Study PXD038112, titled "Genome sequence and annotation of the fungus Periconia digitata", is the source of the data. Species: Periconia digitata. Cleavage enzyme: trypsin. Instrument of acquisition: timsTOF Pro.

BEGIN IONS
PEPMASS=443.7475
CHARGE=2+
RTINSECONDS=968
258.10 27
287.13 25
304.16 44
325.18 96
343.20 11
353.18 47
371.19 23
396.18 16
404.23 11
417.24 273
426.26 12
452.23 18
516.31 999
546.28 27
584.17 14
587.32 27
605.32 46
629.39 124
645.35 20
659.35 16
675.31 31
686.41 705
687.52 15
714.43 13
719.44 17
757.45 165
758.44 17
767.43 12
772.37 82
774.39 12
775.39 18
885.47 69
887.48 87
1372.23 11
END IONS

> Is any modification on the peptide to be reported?
No modification to report.

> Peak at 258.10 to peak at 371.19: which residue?
Subtraction gives 113.09, which matches the residue mass of leucine or isoleucine (L/I) (113.08).

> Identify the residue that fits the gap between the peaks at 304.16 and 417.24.
Spacing 113.08 -> leucine or isoleucine (L/I), residue mass 113.08.

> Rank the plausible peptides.
EAGIVIER
Estimated probability: 99%

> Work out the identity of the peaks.
304.16	y2
417.24	y3
516.31	y4
629.39	y5
686.41	y6
757.45	y7
258.10	b3
371.19	b4
287.13	y2-NH3
353.18	b4-H2O

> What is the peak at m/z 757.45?
m/z 757.45 is labelled y7, which refers to the last 7 residues (AGIVIER), charge 1+.

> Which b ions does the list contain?
b3 and b4.

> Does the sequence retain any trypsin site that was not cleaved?
The peptide contains none.